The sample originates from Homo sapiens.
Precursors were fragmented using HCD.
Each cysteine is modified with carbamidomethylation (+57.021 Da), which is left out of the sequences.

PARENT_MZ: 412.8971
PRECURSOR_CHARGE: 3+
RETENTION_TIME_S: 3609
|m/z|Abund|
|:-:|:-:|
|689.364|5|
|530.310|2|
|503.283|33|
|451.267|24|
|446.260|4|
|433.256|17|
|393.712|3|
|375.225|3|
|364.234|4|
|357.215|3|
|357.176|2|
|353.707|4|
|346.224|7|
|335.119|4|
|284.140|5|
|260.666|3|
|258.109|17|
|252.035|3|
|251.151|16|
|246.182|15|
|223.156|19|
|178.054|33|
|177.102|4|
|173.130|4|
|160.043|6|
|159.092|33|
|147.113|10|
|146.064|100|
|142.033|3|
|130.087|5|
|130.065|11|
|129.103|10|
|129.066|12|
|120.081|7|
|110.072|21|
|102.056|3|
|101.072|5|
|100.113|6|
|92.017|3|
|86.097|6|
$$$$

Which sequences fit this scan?
1. HILSPWGAEVK (0.99)

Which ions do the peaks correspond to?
[(86.097, "L/I immonium"), (101.072, "GA-28 internal"), (102.056, "E immonium"), (110.072, "H immonium"), (129.066, "GA internal"), (129.103, "y(1)-18"), (130.087, "y(1)-17"), (147.113, "y(1)"), (159.092, "W immonium"), (223.156, "a(2)"), (246.182, "y(2)"), (251.151, "b(2)"), (258.109, "GAE internal"), (284.140, "PW internal"), (346.224, "b(3)-18"), (357.176, "GAEV internal"), (357.215, "y(3)-18"), (364.234, "b(3)"), (375.225, "y(3)"), (393.712, "y(7)^2"), (433.256, "b(4)-18"), (446.260, "y(4)"), (451.267, "b(4)"), (503.283, "y(5)"), (530.310, "b(5)-18"), (689.364, "y(6)")]

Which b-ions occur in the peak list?
b2, b3 and b4.

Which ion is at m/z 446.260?
You are looking at y(4) at m/z 446.260, which corresponds to the last 4 residues (AEVK), charge 1+.

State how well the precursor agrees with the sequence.
Calculated m/z 412.8960 implies an error of +2.6 ppm.

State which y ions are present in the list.
y1, y2, y3, y4, y5, y6 and y7.